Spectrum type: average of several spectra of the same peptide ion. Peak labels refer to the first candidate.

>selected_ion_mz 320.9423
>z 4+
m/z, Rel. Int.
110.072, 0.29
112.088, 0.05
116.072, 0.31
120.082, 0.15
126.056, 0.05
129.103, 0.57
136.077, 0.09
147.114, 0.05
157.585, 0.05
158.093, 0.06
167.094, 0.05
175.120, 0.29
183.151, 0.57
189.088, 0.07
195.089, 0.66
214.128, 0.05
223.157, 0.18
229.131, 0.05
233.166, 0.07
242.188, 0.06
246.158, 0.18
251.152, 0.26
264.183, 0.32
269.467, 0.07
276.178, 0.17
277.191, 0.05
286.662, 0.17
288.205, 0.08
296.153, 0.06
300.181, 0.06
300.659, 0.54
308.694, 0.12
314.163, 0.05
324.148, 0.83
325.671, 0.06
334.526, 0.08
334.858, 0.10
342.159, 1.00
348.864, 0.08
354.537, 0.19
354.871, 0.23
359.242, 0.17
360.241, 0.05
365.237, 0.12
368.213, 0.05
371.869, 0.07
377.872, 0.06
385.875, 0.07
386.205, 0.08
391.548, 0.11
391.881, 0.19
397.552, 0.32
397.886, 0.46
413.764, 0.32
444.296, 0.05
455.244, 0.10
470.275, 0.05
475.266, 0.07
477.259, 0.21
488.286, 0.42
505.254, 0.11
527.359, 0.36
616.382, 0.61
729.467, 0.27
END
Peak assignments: 110.072 imm(H), 112.088 imm(R-NH3), 120.082 imm(F), 158.093 y(1)-NH3, 167.094 a(2), 175.120 y(1), 195.089 b(2), 229.131 y(2)-NH3, 242.188 int(LK), 246.158 y(2), 276.178 y(7)+++, 300.181 y(5)-NH3++, 308.694 y(5)++, 314.163 a(3), 324.148 b(3)-H2O, 342.159 b(3), 359.242 y(3), 360.241 y(3) isotope, 365.237 y(6)++, 413.764 y(7)++, 455.244 b(4), 470.275 y(4)-H2O, 488.286 y(4), 616.382 y(5), 729.467 y(6)
Suggested sequence: HGFLPLKEIAR [99%]
Modified residues: none | Intensity explained: 49% | Source protein: Ribonuclease E (rne, P21513) | Residues: 65-75 | Species: Escherichia coli | Order not shown by the fragments: H1-G2

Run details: The origin of the sample is Escherichia coli. For these spectra the fragmentation method was HCD.